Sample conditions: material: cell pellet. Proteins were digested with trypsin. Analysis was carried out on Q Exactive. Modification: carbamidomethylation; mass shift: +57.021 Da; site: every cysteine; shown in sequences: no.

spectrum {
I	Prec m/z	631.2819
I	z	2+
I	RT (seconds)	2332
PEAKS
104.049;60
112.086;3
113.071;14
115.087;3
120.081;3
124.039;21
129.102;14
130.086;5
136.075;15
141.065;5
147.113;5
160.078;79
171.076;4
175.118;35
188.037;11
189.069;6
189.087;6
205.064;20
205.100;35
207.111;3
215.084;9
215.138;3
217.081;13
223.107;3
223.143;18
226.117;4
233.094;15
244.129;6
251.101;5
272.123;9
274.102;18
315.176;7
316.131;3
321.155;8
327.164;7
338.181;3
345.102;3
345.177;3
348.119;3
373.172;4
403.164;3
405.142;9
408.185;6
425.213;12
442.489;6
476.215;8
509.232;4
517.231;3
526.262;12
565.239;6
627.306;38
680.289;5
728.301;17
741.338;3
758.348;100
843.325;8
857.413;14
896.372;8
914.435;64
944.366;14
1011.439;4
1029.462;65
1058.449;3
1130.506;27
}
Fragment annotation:
m/z 175.12: y1
m/z 338.18: y2
m/z 425.21: y3
m/z 526.26: y4
m/z 627.31: y5
m/z 758.35: y6
m/z 857.41: y7
m/z 914.44: y8
m/z 1029.46: y9
m/z 1130.51: y10
m/z 233.09: b2
m/z 348.12: b3
m/z 405.14: b4
m/z 321.16: y2-NH3
m/z 408.19: y3-NH3
m/z 509.23: y4-NH3
m/z 1011.44: y9-H2O
m/z 215.08: b2-H2O
m/z 205.10: a2
m/z 171.08: internal TS-H2O
m/z 189.09: internal TS
m/z 217.08: internal TD
m/z 223.11: internal SY-CO
m/z 251.10: internal SY
m/z 272.12: internal DGV
m/z 274.10: internal TDG
m/z 373.17: internal TDGV
m/z 403.16: internal DGVM
m/z 112.09: immonium R-NH3
m/z 136.08: immonium Y
Top hit: MTDGVMTTSYR
Est. probability: 0.99
Alternative assignments: none
Modified residues: none
Elemental formula: C51H84N14O19S2
Monoisotopic mass: 1260.5479 Da
Precursor mass error: +1.1 ppm
Precursor neutral mass: 1260.549 Da
Residues the ladder does not order: none